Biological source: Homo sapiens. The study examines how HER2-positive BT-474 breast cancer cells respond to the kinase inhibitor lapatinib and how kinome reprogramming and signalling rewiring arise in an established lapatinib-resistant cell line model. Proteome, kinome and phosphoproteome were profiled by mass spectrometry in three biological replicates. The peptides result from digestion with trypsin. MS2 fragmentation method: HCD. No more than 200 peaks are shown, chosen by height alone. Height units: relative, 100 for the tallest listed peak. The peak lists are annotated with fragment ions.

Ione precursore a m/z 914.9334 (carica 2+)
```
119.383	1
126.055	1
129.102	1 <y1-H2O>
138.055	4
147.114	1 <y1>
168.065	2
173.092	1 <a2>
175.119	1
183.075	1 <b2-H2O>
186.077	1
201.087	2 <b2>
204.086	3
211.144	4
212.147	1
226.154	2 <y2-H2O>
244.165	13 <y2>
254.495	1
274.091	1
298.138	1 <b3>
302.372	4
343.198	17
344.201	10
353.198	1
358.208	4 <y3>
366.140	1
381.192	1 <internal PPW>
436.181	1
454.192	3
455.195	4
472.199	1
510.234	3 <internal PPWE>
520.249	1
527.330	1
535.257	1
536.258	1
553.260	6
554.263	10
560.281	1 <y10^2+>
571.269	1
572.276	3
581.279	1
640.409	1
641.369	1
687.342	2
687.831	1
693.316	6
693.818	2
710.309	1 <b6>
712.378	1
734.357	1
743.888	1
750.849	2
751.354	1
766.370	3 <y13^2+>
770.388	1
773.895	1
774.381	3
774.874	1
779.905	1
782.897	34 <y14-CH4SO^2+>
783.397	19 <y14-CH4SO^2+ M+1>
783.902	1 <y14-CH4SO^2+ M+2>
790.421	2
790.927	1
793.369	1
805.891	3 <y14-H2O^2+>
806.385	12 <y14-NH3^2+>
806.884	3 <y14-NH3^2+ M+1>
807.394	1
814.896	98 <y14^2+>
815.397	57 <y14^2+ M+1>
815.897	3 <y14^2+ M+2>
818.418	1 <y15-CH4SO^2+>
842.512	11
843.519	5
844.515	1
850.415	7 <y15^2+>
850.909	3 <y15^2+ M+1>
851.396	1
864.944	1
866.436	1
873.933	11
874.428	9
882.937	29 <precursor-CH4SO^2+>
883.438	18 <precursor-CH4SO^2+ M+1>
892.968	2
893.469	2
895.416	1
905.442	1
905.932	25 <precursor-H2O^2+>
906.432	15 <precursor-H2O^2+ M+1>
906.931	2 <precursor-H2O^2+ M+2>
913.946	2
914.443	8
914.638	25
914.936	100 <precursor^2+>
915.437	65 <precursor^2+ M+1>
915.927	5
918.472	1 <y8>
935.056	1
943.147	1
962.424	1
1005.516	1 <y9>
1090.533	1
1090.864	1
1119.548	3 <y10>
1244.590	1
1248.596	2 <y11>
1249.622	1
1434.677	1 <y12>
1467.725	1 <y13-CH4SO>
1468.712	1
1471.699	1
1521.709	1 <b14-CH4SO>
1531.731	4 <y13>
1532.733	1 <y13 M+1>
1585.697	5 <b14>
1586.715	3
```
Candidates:
#1 EAPPWENSSM(ox)RGLNPK: 0.99
Calculated monoisotopic mass: 1827.8574 Da
Precursor mass error: -2.8 ppm
Explained intensity: 73%
Source protein: Cyclin-G-associated kinase (GAK, O14976)
Position in protein: 718-733
Organism: Homo sapiens
Precursor neutral mass: 1827.852 Da